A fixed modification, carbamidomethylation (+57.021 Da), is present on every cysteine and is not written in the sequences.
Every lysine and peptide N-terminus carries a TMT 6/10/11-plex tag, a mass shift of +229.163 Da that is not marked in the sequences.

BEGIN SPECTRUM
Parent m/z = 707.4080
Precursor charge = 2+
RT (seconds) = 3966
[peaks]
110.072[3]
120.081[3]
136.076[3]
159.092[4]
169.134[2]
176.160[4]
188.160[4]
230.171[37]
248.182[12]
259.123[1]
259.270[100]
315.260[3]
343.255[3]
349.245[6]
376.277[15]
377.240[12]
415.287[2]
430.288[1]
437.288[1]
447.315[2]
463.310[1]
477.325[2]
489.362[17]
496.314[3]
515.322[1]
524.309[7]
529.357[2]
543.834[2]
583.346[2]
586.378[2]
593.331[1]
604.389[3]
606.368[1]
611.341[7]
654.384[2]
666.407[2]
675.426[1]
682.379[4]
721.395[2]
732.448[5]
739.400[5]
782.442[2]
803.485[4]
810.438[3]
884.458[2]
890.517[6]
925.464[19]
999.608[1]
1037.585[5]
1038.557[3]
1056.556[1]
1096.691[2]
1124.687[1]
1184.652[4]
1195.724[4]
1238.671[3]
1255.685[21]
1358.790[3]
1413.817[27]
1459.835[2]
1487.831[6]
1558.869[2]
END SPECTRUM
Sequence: FFSAGADIK (very high)
Mods: only the fixed ones | Error: -3.9 ppm | Intensity explained: 49% | Backbone bonds with an ion: 8 of 8 | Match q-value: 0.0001 | Taxon: Bacillus subtilis
Fragment assignments: y(1) at 376.277; y(2) at 489.362; y(3) at 604.389; y(4) at 675.426; y(5) at 732.448; y(6) at 803.485; y(7) at 890.517; y(8) at 1037.585; b(1) at 377.240; b(2) at 524.309; b(3) at 611.341; b(4) at 682.379; b(5) at 739.400; b(6) at 810.438; b(7) at 925.464; b(8) at 1038.557; y(3)-H2O at 586.378; b(3)-H2O at 593.331; b(5)-H2O at 721.395; a(1) at 349.245; a(2) at 496.314; a(3) at 583.346; a(4) at 654.384; a(6) at 782.442; p at 1413.817; F immonium at 120.081; intact tag at 230.171

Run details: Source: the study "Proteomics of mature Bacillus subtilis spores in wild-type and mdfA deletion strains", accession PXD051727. In terms of species, the sample is from Bacillus subtilis PY79. The sample: strain: PY79; material: mature spores; extract: high pH reversed-phase peptide fraction; fraction: 6. Proteins were digested with trypsin. MS/MS acquired on Orbitrap Fusion.